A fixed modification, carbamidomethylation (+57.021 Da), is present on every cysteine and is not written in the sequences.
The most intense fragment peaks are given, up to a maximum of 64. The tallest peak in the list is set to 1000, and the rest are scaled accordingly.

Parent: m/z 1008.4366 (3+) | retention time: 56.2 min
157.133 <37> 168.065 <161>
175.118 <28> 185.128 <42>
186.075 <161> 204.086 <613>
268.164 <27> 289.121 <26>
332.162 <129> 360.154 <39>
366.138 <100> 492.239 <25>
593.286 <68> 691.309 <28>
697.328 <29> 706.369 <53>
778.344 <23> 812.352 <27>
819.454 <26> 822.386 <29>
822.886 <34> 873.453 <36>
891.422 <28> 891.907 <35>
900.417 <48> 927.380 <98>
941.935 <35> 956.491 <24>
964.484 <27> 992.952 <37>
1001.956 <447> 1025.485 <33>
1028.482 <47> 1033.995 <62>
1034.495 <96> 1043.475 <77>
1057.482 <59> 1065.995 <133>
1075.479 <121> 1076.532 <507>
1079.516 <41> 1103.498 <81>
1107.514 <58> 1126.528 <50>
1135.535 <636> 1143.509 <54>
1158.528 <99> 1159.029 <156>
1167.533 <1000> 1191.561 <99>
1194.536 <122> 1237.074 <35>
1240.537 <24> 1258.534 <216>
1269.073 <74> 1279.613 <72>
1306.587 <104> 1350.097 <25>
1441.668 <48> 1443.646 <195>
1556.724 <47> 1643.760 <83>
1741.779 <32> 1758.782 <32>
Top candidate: ALM(ox)PFDSLHDDPCLLTN(HexNAc2Hex3)R
ID confidence: 0.90
Runners-up: n/a
Modifications: oxidation on M3 and an N-glycan of composition HexNAc2Hex3 on N17; Elemental formula: C125H199N27O55S2; Share of listed intensity explained: 47%; Cleavages seen: 10 of 17; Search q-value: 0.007; Protein: Myeloperoxidase (Mpo, P11247); Precursor neutral mass: 3022.288 Da; Order not shown by the fragments: A1-L2, P4-D6, P12-L15, T16-N17
Annotated peaks:
| m/z | ion |
|---|---|
| 175.12 | y1 |
| 873.45 | y7 |
| 900.42 | y15++ |
| 185.13 | b2 |
| 332.16 | b3 |
| 691.31 | b6 |
| 778.34 | b7 |
| 891.42 | b8 |
| 1028.48 | b9 |
| 1143.51 | b10 |
| 1258.53 | b11 |
| 1741.78 | b15 |
| 891.91 | y15-NH3++ |
| 268.16 | b3-CH4SO |
| 964.48 | b9-CH4SO |
| 1079.52 | b10-CH4SO |
| 1194.54 | b11-CH4SO |
| 157.13 | a2 |
| 168.07 | HexNAc-2H2O oxonium |
| 186.08 | HexNAc-H2O oxonium |
| 204.09 | HexNAc oxonium |
| 366.14 | HexHexNAc oxonium |
| 1066.00 | Y0++ |
| 1167.53 | Y1++ |
| 1269.07 | Y2++ |
| 1350.10 | Y3++ |
| 360.15 | int PFD |
| 697.33 | int PFDSLH |

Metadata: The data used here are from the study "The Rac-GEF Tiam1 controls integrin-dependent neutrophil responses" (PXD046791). The analysed material came from Mus musculus. The sample: material: neutrophils; treatment: fMLP; bait GST-Rac1-G15A; extract: GST-Rac1-G15A pull-down, high-pH reversed-phase fractions. Enzyme: trypsin. The measurements used Orbitrap Fusion Lumos as the mass spectrometer and HCD for fragmentation.